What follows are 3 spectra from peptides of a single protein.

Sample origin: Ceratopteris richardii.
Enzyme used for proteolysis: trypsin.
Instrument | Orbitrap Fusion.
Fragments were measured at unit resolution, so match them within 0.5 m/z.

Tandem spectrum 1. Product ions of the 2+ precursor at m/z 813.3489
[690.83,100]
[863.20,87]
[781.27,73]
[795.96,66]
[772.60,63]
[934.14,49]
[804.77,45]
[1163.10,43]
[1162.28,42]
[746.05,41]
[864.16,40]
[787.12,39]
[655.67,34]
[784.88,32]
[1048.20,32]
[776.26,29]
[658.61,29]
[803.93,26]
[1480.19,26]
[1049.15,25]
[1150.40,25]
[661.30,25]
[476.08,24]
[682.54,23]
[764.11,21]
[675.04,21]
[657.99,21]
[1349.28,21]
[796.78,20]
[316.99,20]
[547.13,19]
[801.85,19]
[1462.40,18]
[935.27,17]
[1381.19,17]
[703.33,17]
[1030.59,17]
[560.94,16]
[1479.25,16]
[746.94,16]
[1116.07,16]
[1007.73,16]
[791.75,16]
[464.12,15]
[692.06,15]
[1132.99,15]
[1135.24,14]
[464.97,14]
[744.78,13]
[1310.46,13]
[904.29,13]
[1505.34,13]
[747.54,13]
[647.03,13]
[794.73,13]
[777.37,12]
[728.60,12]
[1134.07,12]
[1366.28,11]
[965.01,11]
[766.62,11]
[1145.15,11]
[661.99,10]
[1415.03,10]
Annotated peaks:
ion	m/z
y4	476.08
y5	547.13
y6	661.30
y7	776.26
y8	863.20
y9	934.14
y10	1048.20
y11	1162.28
y12^2	655.67
y13^2	690.83
b3	316.99
b4	464.12
b9	965.01
b11	1150.40
b13	1366.28
b14	1479.25
b5-NH3	560.94
b6-NH3	675.04
b7-NH3	746.05
b13-NH3	1349.28
b14-NH3	1462.40
b7-NH3 iso1	746.94
y7 iso1	777.37
y8 iso1	864.16
y9 iso1	935.27
y10 iso1	1049.15
Proposed sequence: MNAM[+15.9949]NNASDNASELK, probability 0.98

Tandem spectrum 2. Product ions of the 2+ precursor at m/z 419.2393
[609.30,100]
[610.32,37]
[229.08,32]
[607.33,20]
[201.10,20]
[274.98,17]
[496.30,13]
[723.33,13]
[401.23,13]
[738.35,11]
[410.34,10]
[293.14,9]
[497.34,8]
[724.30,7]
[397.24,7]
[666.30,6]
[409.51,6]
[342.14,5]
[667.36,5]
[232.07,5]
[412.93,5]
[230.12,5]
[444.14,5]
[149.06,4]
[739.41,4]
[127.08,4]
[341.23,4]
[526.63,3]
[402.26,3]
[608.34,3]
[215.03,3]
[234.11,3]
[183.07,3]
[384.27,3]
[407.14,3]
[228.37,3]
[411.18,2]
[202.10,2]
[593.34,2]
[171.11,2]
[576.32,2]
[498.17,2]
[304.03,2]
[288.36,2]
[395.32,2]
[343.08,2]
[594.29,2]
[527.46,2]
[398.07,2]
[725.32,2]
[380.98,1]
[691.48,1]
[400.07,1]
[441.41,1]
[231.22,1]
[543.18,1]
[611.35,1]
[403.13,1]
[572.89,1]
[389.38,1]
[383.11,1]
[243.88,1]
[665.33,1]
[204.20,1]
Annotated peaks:
ion	m/z
y2	234.11
y3	397.24
y4	496.30
y5	609.30
y6	738.35
b2	229.08
b3	342.14
a2	201.10
precursor-H2O^2	410.34
y3 iso1	398.07
y5 iso1	610.32
y6 iso1	739.41
Proposed sequence: VELVYSK, probability 0.99

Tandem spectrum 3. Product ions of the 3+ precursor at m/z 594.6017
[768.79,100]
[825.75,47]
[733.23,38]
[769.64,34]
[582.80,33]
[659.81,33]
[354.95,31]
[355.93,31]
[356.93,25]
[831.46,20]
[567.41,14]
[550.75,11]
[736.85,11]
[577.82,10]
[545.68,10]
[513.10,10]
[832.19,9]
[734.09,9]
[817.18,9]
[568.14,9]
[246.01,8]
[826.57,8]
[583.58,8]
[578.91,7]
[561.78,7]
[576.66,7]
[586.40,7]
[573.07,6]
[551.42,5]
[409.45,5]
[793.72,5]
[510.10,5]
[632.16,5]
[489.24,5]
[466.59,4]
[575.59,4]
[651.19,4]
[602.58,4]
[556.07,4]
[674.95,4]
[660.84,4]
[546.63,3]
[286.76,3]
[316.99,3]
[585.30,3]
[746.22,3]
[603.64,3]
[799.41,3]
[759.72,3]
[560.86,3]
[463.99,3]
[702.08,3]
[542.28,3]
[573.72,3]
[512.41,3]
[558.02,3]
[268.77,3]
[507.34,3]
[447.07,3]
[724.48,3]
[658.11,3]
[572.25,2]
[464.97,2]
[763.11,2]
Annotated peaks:
ion	m/z
y5	632.16
y7	817.18
y10^2	545.68
y12^2	659.81
y13^2	733.23
y14^2	768.79
y14^3	513.10
y15^2	825.75
y15^3	550.75
b2	246.01
b3	316.99
b4	463.99
b7	763.11
b8-H2O	832.19
Proposed sequence: MNAM[+15.9949]NNASDNASELKR, probability 0.99

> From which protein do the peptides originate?
F-ATPase gamma subunit (KP509_22G059100, A0A8T2S5K9).

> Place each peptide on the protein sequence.
VELVYSK (229-235), MNAMNNASDNASELK (339-353), MNAMNNASDNASELKR (339-354).

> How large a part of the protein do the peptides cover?
The coverage comes to 23 of 383 residues, or 6%.